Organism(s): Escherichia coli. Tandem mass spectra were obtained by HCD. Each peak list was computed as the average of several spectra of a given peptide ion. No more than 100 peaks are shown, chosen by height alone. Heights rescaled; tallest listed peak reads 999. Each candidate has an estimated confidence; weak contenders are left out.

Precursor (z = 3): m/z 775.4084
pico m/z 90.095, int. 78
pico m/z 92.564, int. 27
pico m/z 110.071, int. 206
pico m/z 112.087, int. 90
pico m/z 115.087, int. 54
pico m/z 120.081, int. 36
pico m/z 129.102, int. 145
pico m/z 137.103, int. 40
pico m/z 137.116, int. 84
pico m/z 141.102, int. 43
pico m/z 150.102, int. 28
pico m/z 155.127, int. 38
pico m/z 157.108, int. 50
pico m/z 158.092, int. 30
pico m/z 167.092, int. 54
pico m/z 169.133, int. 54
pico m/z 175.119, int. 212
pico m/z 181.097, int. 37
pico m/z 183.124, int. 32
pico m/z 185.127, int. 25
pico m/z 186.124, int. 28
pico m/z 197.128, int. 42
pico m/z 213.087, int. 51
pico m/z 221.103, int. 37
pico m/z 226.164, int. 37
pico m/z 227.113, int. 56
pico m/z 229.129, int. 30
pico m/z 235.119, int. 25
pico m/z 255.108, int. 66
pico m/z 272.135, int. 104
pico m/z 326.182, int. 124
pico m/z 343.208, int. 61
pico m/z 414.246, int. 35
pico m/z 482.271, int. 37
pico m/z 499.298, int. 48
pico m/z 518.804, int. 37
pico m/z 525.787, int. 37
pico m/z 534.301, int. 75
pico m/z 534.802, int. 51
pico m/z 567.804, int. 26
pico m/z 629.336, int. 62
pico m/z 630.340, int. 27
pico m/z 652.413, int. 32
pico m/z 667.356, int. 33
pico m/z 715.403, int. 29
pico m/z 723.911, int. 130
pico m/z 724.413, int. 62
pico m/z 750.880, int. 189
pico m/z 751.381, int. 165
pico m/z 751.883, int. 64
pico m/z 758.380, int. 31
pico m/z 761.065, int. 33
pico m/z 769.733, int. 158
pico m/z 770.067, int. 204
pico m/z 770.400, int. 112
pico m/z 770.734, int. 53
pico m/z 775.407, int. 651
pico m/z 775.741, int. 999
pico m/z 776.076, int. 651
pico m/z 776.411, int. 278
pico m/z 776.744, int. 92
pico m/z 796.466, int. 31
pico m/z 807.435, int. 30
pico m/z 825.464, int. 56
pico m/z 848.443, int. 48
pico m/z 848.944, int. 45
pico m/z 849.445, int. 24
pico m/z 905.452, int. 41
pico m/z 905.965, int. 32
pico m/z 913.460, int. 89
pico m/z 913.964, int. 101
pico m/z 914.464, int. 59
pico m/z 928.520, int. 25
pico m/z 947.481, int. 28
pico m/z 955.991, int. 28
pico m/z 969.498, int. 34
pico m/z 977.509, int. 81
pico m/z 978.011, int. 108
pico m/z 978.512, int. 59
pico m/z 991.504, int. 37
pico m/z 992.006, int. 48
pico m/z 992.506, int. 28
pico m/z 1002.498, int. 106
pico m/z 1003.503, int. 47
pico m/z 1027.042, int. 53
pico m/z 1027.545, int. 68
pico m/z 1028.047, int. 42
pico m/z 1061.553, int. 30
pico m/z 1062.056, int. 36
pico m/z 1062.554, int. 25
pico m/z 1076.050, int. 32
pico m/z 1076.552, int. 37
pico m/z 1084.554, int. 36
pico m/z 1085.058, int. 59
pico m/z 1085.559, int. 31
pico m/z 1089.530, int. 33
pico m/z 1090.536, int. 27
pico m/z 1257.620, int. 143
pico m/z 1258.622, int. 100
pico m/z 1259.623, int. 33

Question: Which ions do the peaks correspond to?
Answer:
| m/z | ion |
|---|---|
| 175.119 | y1 +R |
| 343.208 | y3 +PA |
| 414.246 | y4 +A |
| 629.336 | y6 +NT |
| 758.380 | y7 +E |
| 905.452 | y8 +F |
| 1002.498 | y9 +P |
| 1089.530 | y10 +S |
| 1257.620 | y12 +PA |
| 750.880 | y14^2 +SR |
| 913.460 | y17^2 +PVE |
| 977.509 | y18^2 +K |
| 1027.042 | y19^2 +V |
| 1084.554 | y20^2 +D |
| 272.135 | b2 +RD |
| 499.298 | b4 +VK |
| 534.301 | b9^2 |
| 848.443 | b15^2 |
| 955.991 | b17^2 +NT |
| 991.504 | b18^2 +A |
| 157.108 | y1-H2O |
| 158.092 | y1-NH3 |
| 229.129 | y2-NH3 |
| 326.182 | y3-NH3 |
| 1076.050 | y20-NH3^2 |
| 255.108 | b2-NH3 |
| 482.271 | b4-NH3 |
| 807.435 | b7-NH3 |
| 525.787 | b9-NH3^2 |
| 947.481 | b17-NH3^2 |
| 769.733 | p-NH3^3 |
| 775.407 | p^3 |
| 169.133 | internal PV-CO |
| 197.128 | internal PV |
| 112.087 | imm(R-NH3) |
| 120.081 | imm(F) |
| 534.802 | b9^2 13C |
| 630.340 | y6 13C |
| 751.381 | y14^2 13C |
| 751.883 | y14^2 13C2 |
| 770.067 | p-NH3^3 13C |
| 770.400 | p-NH3^3 13C2 |
| 770.734 | p-NH3^3 13C3 |
| 775.741 | p^3 13C |
| 776.076 | p^3 13C2 |
| 776.411 | p^3 13C3 |
| 848.944 | b15^2 13C |
| 849.445 | b15^2 13C2 |
| 913.964 | y17^2 13C |
| 914.464 | y17^2 13C2 |
| 978.011 | y18^2 13C |
| 978.512 | y18^2 13C2 |
| 992.006 | b18^2 13C |
| 992.506 | b18^2 13C2 |
| 1003.503 | y9 13C |
| 1027.545 | y19^2 13C |
| 1028.047 | y19^2 13C2 |
| 1076.552 | y20-NH3^2 13C |
| 1085.058 | y20^2 13C |
| 1085.559 | y20^2 13C2 |
| 1090.536 | y10 13C |
| 1258.622 | y12 13C |
| 1259.623 | y12 13C2 |

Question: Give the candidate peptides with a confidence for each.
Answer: RDVKPVESRPASPFENTAPAR
Probability: 0.99

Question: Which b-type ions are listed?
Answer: b2, b4, b9, b15, b17 and b18.

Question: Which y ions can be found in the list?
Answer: y1, y3, y4, y6, y7, y8, y9, y10, y12, y14, y17, y18, y19 and y20.

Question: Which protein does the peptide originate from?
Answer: Protein TonB (tonB, P02929), residues 112 to 132.